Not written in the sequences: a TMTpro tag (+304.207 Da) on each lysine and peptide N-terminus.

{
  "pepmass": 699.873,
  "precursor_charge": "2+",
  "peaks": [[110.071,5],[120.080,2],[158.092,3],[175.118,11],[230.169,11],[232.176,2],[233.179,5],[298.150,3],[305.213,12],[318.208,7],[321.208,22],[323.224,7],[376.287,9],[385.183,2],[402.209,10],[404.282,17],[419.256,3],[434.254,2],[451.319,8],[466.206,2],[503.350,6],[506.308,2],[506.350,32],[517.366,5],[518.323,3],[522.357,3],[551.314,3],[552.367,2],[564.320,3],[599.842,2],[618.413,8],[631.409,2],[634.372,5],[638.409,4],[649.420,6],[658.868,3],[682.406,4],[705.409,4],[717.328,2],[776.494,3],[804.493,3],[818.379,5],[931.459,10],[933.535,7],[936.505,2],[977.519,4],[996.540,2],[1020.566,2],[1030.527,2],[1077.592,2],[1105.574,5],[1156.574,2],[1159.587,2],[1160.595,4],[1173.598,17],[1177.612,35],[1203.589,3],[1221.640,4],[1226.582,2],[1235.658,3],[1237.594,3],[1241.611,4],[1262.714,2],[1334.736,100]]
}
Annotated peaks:
175.12: y1
466.21: y4
404.28: b1
517.37: b2
618.41: b3
804.49: b4
933.54: b5
1020.57: b6
1077.59: b7
158.09: y1-NH3
402.21: y4-CH4SO
717.33: y6-CH4SO
818.38: y7-CH4SO
931.46: y8-CH4SO
376.29: a1
776.49: a4
305.21: cleaved tag
Rank 1: VLTWESGM[+15.9949]R
Reliability: fairly confident, 90%
Modifications: oxidation on M8; Chemical formula: C55[13C]7H100N14[15N]2O18S; Calculated monoisotopic mass: 1397.7298 Da; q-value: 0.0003; Species: Mus musculus; Observed mass: 1397.731 Da

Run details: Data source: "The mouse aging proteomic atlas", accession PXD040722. Species sampled: Mus musculus. Sample details: strain: C57BL/6J; genotype: wild type; mixed in run: ages 6, 15, 24 and 30 months. Protein cleavage by trypsin. Analysis was carried out on Orbitrap Fusion Lumos.